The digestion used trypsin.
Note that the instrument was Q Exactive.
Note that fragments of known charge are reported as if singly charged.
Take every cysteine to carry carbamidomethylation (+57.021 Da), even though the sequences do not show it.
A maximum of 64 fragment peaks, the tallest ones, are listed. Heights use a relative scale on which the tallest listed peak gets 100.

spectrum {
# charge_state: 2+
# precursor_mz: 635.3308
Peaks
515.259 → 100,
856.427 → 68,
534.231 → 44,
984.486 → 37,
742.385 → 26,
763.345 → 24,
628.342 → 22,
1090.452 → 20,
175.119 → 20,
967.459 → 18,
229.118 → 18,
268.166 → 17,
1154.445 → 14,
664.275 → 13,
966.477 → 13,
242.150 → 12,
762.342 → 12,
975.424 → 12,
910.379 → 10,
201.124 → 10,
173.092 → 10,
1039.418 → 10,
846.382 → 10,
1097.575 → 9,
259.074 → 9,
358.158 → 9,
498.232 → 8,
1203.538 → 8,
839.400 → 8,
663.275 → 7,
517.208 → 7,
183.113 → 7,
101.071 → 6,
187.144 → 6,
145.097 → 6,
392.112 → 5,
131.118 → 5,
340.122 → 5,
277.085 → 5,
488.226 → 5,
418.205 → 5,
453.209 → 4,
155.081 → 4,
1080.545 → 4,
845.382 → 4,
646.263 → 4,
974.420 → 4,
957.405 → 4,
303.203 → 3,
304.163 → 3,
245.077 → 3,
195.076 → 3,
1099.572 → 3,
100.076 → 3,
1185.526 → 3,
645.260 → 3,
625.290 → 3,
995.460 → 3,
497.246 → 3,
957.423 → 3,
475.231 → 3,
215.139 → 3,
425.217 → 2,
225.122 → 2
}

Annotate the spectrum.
{"515.26": "y4+", "856.43": "y7+", "984.49": "y8+", "742.39": "y6+", "628.34": "y5+", "175.12": "y1+", "967.46": "y8-NH3+", "268.17": "b3-H2O+", "966.48": "y8-H2O+", "242.15": "internal LQ", "173.09": "b2+", "1097.58": "y9+", "498.23": "y4-NH3+", "839.40": "y7-NH3+", "101.07": "immonium Q", "187.14": "internal TL-CO", "145.10": "a2+", "418.21": "y3+", "155.08": "b2-H2O+", "1080.55": "y9-NH3+", "304.16": "y2+", "625.29": "b6-NH3+", "497.25": "y4-H2O+", "215.14": "internal TL"}

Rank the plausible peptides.
ATLQNNLPNER (0.99)

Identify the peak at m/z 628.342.
What appears at m/z 628.342 is y5+, namely the last 5 residues (LPNER), charge 1+.

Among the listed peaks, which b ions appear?
b2.

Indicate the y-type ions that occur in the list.
y1, y2, y3, y4, y5, y6, y7, y8 and y9.